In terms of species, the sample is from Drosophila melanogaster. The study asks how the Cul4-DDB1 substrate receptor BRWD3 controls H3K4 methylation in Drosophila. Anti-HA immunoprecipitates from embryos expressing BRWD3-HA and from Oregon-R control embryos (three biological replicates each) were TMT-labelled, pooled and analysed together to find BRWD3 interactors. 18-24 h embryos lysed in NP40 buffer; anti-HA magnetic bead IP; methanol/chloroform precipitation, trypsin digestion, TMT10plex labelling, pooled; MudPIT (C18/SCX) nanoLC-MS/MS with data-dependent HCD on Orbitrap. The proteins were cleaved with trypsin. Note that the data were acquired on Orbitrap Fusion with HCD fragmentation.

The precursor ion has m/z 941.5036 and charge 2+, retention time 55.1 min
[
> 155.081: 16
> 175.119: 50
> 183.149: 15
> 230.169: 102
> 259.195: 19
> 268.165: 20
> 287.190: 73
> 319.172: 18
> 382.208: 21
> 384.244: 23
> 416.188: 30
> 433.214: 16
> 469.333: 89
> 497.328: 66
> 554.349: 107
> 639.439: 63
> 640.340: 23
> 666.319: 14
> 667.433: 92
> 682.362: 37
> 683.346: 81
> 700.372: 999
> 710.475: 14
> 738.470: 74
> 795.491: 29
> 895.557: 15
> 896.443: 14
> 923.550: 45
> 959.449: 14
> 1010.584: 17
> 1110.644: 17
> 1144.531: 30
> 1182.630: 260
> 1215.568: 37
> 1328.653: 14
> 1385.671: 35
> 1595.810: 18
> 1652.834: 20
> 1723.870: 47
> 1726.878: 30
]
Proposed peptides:
1) [+229.1629]-GPIGLAGQSGDPGLNGSR [firm, 99%]
PTMs: a TMT 6/10/11-plex tag on the N-terminus; Formula: C76[13C]4H133N24[15N]O27; Share of listed intensity explained: 93%; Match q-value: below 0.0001
Fragment ions:
[
> 155.081: 16 "internal-PG"
> 175.119: 50 "y1"
> 183.149: 15 "unknown"
> 230.169: 102 "whole tag"
> 259.195: 19 "a1"
> 268.165: 20 "internal-PIG"
> 287.190: 73 "b1"
> 319.172: 18 "y3"
> 382.208: 21 "internal-PGLN"
> 384.244: 23 "b2"
> 416.188: 30 "y4-NH3"
> 433.214: 16 "y4"
> 469.333: 89 "a3"
> 497.328: 66 "b3"
> 554.349: 107 "b4"
> 639.439: 63 "a5"
> 640.340: 23 "unknown"
> 666.319: 14 "unknown"
> 667.433: 92 "b5"
> 682.362: 37 "y7-H2O"
> 683.346: 81 "y7-NH3"
> 700.372: 999 "y7"
> 710.475: 14 "a6"
> 738.470: 74 "b6"
> 795.491: 29 "b7"
> 895.557: 15 "a8"
> 896.443: 14 "unknown"
> 923.550: 45 "b8"
> 959.449: 14 "y10"
> 1010.584: 17 "b9"
> 1110.644: 17 "unknown"
> 1144.531: 30 "y12"
> 1182.630: 260 "b11"
> 1215.568: 37 "y13"
> 1328.653: 14 "y14"
> 1385.671: 35 "y15"
> 1595.810: 18 "y17"
> 1652.834: 20 "unknown"
> 1723.870: 47 "unknown"
> 1726.878: 30 "unknown"
]